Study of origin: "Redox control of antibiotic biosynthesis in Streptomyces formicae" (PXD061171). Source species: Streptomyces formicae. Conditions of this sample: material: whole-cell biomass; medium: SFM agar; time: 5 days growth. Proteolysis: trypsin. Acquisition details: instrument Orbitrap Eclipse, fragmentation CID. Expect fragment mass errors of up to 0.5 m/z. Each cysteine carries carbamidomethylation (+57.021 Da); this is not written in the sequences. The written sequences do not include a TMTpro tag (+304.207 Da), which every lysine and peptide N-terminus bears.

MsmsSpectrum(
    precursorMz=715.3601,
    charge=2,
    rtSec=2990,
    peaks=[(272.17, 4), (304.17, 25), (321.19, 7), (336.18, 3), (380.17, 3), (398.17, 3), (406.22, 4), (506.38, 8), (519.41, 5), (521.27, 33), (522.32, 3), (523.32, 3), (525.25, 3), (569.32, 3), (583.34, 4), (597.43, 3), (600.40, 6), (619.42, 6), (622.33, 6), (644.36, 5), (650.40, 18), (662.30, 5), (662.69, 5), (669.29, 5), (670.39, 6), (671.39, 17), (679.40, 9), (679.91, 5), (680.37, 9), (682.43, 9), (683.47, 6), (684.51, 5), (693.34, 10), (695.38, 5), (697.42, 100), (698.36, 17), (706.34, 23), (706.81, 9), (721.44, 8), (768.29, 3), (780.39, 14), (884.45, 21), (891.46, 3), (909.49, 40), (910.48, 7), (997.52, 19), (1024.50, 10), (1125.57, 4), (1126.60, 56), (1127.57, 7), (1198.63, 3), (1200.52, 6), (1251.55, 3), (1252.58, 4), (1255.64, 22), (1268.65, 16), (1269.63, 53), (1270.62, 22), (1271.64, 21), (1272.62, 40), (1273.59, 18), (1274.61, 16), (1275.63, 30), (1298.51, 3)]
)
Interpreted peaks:
b7: 1126.60
y7: 909.49
b2: 521.27
y2: 304.17
prec-18(2+): 706.34
b8: 1255.64
b5: 884.45
b6: 997.52
b3: 650.40
y6: 780.39
y8: 1024.50
b4: 721.44
b7+i: 1127.57
y7+i: 910.48
a3: 622.33
b1: 406.22
b2+i: 522.32
y7-18: 891.46
Leading candidate: TDEAYIEER
Confidence: 99%
Monoisotopic mass: 1428.7057 Da
Precursor error: -0.1 ppm
Intensity explained: 38%
Bonds covered: 8 of 8
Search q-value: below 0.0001
Organism: Streptomyces formicae
Precursor neutral mass: 1428.706 Da
Order not fixed by the main ion series: none